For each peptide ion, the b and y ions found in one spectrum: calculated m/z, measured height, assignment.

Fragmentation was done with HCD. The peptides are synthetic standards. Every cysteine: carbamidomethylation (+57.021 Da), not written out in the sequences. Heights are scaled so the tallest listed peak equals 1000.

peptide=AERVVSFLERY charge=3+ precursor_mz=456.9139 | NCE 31
{"mz": 290.658, "i": 40} "y(4)(2+)" | {"mz": 338.182, "i": 160} "y(2)" | {"mz": 357.188, "i": 180} "b(3)"
{"mz": 456.257, "i": 200} "b(4)" | {"mz": 467.225, "i": 700} "y(3)" | {"mz": 555.325, "i": 170} "b(5)"
{"mz": 580.309, "i": 1000} "y(4)" | {"mz": 584.827, "i": 70} "y(9)(2+)" | {"mz": 642.357, "i": 370} "b(6)"
{"mz": 649.349, "i": 50} "y(10)(2+)" | {"mz": 727.377, "i": 320} "y(5)" | {"mz": 789.425, "i": 220} "b(7)"
{"mz": 814.409, "i": 270} "y(6)"

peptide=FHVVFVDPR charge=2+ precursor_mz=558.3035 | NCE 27
{"mz": 175.119, "i": 20} "y(1)" | {"mz": 272.172, "i": 1000} "y(2)" | {"mz": 285.135, "i": 300} "b(2)"
{"mz": 384.203, "i": 250} "b(3)" | {"mz": 483.271, "i": 100} "b(4)" | {"mz": 484.769, "i": 30} "y(8)(2+)"
{"mz": 630.340, "i": 60} "b(5)" | {"mz": 633.336, "i": 50} "y(5)" | {"mz": 729.408, "i": 40} "b(6)"
{"mz": 732.404, "i": 110} "y(6)" | {"mz": 831.472, "i": 170} "y(7)" | {"mz": 844.435, "i": 260} "b(7)"

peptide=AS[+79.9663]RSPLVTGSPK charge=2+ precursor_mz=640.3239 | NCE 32
{"mz": 147.113, "i": 130} "y(1)" | {"mz": 244.166, "i": 1000} "y(2)" | {"mz": 331.198, "i": 80} "y(3)"
{"mz": 388.219, "i": 90} "y(4)" | {"mz": 489.267, "i": 170} "y(5)" | {"mz": 588.335, "i": 60} "y(6)"
{"mz": 701.419, "i": 50} "y(7)" | {"mz": 798.472, "i": 110} "y(8)" | {"mz": 885.504, "i": 170} "y(9)"